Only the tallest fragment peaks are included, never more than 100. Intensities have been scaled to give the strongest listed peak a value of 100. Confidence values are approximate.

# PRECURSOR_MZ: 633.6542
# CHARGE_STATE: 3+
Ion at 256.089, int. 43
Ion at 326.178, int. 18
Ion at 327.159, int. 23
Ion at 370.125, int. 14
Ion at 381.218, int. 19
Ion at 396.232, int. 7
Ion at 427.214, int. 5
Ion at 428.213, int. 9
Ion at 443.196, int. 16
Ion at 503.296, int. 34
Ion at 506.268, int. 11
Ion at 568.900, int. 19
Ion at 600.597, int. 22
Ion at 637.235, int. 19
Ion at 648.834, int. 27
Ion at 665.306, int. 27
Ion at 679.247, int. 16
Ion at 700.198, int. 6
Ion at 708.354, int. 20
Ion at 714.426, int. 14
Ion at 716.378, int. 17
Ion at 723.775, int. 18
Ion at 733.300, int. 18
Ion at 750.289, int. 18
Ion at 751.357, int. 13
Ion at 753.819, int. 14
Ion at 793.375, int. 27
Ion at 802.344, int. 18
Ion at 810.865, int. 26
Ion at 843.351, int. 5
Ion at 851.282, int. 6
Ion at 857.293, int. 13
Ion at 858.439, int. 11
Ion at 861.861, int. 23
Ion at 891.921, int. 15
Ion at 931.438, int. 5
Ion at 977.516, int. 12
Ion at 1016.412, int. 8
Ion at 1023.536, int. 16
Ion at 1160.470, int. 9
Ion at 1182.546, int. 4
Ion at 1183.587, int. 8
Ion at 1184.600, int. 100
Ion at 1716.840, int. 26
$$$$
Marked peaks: 256.089 [b3-H2O], 503.296 [y4], 648.834 [y11²⁺], 716.378 [b7], 1023.536 [b10-H2O], 858.439 [y7], 1183.587 [y10]
Best candidate: GESVMVLPDLPEEEAKR (highly likely)
Modifications: none | Chemical formula: C81H135N21O29S | Precursor mass error: -2.5 ppm | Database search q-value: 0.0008 | Organism: Mus musculus | Neutral mass: 1897.941 Da

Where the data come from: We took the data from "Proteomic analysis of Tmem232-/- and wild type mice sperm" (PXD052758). The sample material stems from Mus musculus. Sample conditions: material: sperm from caudal epididymis; time: 8 weeks old; multiplexed genotypes: Tmem232 knockout and wild type. Cleavage enzyme: trypsin. Acquired on timsTOF Pro. The software merged each recognised isotope cluster into one peak at charge 1.